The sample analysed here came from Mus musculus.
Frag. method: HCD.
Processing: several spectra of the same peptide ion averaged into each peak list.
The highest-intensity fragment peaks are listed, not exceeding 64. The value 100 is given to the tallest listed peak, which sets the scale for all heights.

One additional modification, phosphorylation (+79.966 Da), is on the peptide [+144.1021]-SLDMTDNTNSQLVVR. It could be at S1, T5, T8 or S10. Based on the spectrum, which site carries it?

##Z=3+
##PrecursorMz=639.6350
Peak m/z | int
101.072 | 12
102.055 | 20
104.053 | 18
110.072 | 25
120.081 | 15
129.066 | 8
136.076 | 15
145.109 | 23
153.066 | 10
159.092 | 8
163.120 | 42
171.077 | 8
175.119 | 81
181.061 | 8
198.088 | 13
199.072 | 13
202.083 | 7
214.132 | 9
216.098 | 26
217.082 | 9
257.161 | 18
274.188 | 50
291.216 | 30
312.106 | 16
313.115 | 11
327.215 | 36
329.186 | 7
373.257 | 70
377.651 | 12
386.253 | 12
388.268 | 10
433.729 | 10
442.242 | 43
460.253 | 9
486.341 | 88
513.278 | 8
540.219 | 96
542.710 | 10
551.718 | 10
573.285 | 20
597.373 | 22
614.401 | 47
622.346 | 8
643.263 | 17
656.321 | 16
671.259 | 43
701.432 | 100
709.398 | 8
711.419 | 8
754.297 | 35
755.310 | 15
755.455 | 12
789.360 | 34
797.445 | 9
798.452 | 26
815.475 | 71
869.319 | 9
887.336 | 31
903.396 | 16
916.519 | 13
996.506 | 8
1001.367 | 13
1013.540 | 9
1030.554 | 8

When tested against b1 at 312.106, b3 at 540.219 and b4 at 671.259, the placement at S1 holds and the placement at T5 does not. b3 at 540.219, b4 at 671.259 and b6 at 887.336 will fit S1 but will not fit T8. S1, not S10, is consistent with b3 at 540.219, y6 at 701.432 and y7 at 815.475. The site of modification is S1; the peptide is [+144.1021]-S[+79.9663]LDMTDNTNSQLVVR.

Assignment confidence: 99%
Assigned peaks:
ion	m/z
immonium Q	101.072
immonium M	104.053
whole tag	145.109
y1	175.119
internal NT-H2O	198.088
internal TD-H2O	199.072
internal NS	202.083
internal NT	216.098
internal TD	217.082
y2-NH3	257.161
y2	274.188
b1	312.106
b2-H3PO4	327.215
internal SQL	329.186
y3	373.257
b3-H3PO4	442.242
y4	486.341
b3	540.219
y5-NH3	597.373
y5	614.401
a4	643.263
b4	671.259
y6	701.432
b5-H2O	754.297
b5-H2O 13C	755.310
b6-H3PO4	789.360
y7-NH3	798.452
y7	815.475
b6-H2O	869.319
b6	887.336
b7-H3PO4	903.396
y8	916.519
y9-NH3	1013.540